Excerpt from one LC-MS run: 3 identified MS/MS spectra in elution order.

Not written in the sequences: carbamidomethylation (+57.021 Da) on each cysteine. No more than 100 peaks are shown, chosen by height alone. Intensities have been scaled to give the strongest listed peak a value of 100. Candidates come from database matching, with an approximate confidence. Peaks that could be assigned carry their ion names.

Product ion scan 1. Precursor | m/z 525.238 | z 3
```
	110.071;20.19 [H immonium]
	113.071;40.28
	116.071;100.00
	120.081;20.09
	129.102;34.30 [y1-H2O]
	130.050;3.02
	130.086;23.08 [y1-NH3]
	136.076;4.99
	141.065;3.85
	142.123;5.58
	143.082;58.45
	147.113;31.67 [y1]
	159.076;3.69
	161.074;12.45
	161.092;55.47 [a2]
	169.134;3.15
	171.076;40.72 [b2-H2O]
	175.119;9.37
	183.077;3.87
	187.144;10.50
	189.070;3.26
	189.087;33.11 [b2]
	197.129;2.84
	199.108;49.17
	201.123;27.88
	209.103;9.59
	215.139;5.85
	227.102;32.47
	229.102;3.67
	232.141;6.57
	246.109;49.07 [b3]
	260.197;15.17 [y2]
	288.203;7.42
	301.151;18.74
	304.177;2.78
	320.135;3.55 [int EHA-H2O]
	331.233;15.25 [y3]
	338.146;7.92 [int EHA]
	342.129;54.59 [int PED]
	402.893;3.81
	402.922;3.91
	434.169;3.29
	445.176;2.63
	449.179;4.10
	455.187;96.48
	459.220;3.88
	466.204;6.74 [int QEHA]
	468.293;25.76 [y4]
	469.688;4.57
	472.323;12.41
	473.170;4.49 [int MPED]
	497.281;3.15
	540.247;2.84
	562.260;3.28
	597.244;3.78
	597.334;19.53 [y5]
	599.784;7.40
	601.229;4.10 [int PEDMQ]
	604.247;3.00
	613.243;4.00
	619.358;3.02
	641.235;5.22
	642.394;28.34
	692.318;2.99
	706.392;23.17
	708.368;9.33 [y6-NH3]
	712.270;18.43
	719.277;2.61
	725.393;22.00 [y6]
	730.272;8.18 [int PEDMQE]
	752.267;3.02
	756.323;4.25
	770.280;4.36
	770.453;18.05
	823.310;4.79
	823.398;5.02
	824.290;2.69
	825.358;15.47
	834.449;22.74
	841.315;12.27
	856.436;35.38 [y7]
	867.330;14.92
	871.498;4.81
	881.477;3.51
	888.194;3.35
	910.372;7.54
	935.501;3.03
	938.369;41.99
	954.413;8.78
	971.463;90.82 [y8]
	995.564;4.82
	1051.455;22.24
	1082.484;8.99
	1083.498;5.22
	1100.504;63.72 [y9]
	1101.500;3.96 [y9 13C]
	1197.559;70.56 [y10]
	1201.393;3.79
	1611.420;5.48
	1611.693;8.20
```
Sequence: STGMPEDMQEHAIK (confident, 99%)
Mods: none
Formula: C64H104N18O24S2
Bond coverage: 12 of 13
Likely co-fragmented peptide: LTQSM(+15.99)AIIR [z=2] - 175.119 [y1] | 215.139 [b2] | 288.203 [y2] | 472.323 [y4] | 619.358 [y5] | 706.392 [y6] | 834.449 [y7] | 935.501 [y8]

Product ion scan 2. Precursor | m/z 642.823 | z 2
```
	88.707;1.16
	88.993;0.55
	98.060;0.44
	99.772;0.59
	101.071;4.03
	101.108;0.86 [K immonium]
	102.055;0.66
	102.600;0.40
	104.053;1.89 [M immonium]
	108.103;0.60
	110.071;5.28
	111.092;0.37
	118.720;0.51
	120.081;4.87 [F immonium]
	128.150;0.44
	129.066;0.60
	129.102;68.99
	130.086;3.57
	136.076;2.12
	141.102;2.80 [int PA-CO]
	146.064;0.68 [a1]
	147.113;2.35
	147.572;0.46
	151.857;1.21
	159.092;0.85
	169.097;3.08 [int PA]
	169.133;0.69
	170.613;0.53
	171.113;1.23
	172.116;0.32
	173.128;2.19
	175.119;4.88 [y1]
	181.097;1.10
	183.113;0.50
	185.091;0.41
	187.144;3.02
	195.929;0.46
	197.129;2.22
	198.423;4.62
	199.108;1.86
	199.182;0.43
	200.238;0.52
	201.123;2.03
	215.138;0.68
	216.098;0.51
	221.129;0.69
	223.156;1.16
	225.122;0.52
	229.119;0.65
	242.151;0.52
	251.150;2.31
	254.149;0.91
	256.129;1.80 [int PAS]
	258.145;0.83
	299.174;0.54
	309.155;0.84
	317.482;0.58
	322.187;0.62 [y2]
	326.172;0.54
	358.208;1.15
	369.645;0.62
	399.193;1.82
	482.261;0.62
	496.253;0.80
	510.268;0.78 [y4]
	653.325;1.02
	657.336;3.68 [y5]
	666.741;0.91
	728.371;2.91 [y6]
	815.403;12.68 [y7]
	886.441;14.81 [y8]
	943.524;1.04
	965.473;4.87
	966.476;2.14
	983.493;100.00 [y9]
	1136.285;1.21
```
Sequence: (+42.01)-MKPASAFTSFR (confident, 99%)
Mods: acetylation on the N-terminus
Formula: C58H89N15O16S
Bond coverage: 8 of 10

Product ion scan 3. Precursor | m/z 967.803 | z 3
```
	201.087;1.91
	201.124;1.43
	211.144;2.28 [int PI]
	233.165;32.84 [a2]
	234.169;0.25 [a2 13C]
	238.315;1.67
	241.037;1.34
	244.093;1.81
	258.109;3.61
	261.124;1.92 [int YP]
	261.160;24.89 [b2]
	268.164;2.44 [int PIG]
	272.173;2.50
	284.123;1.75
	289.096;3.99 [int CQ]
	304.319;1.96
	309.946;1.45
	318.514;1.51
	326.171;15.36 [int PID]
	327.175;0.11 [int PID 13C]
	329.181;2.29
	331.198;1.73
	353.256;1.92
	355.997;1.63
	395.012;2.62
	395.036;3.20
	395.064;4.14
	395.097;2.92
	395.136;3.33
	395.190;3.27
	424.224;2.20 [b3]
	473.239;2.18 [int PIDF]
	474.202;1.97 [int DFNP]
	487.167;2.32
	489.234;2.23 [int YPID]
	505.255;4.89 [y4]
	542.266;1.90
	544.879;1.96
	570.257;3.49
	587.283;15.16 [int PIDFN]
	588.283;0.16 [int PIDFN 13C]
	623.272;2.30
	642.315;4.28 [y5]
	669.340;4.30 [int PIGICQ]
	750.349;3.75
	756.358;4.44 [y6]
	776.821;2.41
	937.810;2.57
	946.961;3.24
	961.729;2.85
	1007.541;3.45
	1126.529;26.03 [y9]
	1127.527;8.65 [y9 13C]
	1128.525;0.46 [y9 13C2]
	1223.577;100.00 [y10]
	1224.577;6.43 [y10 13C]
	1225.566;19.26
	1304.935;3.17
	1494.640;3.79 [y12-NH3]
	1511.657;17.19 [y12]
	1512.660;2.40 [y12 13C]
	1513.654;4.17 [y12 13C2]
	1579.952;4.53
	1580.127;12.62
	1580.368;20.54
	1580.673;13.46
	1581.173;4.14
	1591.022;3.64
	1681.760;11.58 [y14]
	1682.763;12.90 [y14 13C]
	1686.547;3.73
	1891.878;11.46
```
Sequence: IFYPIDFNPIGICQPPCLNHGICR (probable, 90%)
Mods: only the fixed ones
Formula: C131H197N35O34S3
Bond coverage: 9 of 23

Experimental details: Sample source (organism): Schistosoma mansoni. Sample details: material: esophageal fragment; time: adult, 45 days after mouse infection. Enzyme used for proteolysis: trypsin.